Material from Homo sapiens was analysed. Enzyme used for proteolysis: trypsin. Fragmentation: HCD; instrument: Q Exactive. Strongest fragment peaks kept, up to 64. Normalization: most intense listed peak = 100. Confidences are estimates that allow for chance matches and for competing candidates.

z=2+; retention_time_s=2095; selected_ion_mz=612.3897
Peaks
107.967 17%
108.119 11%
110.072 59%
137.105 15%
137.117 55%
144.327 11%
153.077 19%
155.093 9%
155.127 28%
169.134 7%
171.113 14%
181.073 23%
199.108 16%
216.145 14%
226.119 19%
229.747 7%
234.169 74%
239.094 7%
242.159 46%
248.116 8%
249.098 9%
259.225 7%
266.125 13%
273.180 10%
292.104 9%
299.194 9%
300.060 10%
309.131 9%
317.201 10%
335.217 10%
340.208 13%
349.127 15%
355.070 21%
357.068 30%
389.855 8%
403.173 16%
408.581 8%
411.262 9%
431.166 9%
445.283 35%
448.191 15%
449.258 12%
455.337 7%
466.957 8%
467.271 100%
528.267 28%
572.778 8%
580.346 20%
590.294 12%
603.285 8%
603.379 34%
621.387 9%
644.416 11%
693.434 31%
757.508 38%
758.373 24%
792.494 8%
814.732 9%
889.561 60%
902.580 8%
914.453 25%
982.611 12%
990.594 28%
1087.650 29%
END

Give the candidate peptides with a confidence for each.
K[Label:13C(6)15N(2)]PTPVLLPQSK[Label:13C(6)15N(2)]
Match confidence: 99%

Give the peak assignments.
137.117: y1-H2O; 155.127: y1; 171.113: PT-CO internal; 199.108: PT internal; 226.119: PQ internal; 234.169: b2; 242.159: y2; 317.201: b3-H2O; 335.217: b3; 411.262: TPVL internal; 445.283: y8++; 449.258: y4-H2O; 467.271: y4; 580.346: y5; 603.379: precursor-H2O++; 644.416: b6; 693.434: y6; 757.508: b7; 792.494: y7; 889.561: y8; 982.611: b9; 990.594: y9; 1087.650: y10

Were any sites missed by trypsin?
No.

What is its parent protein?
Translocation protein SEC63 homolog (SEC63, Q9UGP8), residues 535 to 545.